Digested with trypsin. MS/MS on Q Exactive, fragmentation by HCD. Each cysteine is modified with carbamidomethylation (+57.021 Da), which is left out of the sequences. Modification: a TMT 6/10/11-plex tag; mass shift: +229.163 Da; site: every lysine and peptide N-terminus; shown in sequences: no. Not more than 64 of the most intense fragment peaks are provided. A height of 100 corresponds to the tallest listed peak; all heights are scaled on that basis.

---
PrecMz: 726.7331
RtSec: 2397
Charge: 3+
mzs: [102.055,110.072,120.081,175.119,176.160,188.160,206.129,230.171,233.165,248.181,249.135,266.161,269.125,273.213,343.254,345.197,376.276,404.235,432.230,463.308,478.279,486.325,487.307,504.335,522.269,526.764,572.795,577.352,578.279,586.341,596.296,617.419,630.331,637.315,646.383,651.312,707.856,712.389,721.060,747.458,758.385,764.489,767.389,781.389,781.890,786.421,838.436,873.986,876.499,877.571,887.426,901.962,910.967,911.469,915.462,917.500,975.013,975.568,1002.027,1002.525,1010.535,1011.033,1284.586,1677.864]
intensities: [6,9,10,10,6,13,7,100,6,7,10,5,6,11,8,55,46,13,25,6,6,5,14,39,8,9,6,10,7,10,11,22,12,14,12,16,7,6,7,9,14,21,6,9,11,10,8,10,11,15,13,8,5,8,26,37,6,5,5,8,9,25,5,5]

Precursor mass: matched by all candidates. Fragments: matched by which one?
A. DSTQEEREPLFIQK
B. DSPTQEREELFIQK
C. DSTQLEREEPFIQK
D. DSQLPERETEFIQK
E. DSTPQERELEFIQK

Chosen: B (DSPTQEREELFIQK). b and y ions matched in the spectrum: 13 for A, 18 for B, 11 for C, 11 for D and 16 for E.

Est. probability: 99%
Fragment annotation: y1 376.276; y2 504.335; y3 617.419; y4 764.489; y5 877.571; y8²⁺ 646.383; y12²⁺ 873.986; y13²⁺ 917.500; b1 345.197; b2 432.230; b4 630.331; b5 758.385; b6 887.426; b7²⁺ 522.269; b9²⁺ 651.312; b10²⁺ 707.856; b11²⁺ 781.389; b13²⁺ 901.962; y2-H2O 486.325; y2-NH3 487.307; y4-NH3 747.458; b8-NH3²⁺ 578.279; b9-NH3 1284.586; a2 404.235; precursor-NH3³⁺ 721.060; imm(E) 102.055; imm(F) 120.081; intact tag 230.171; b11²⁺ M+1 781.890